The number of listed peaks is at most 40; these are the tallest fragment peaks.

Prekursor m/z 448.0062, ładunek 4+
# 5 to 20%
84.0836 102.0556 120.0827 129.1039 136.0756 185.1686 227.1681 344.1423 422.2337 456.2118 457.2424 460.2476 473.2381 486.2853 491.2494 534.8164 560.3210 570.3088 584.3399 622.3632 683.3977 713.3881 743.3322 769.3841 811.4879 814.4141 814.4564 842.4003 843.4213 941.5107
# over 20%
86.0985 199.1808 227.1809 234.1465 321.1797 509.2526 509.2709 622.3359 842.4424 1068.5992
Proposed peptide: IIVDELKQEVISTSSK
Confidence: almost certain, 99%
Competing matches: none
Precursor error: +4.3 ppm | Share of listed intensity explained: 54% | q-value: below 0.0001 | Source protein: Small ribosomal subunit protein RACK1 (RACK1, P63244) | Residues: 265-280 | Species: Homo sapiens | Order not shown by the fragments: I1-E5, Q8-E9, S12-T13, S15-K16
Matched peaks:
- 86.0985: L/I immonium
- 102.0556: E immonium
- 129.1039: y1-H2O
- 199.1808: a2
- 234.1465: y2
- 321.1797: y3
- 491.2494: y5-H2O
- 509.2526: y5
- 570.3088: b5
- 584.3399: b10++
- 622.3359: y6
- 683.3977: b6
- 811.4879: b7
- 1068.5992: b9

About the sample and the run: Sample organism: Homo sapiens. Conditions of this sample: strain: 585A1 induced pluripotent stem cell line; material: cells. Cleavage enzyme: trypsin. MS instrument: TripleTOF 5600.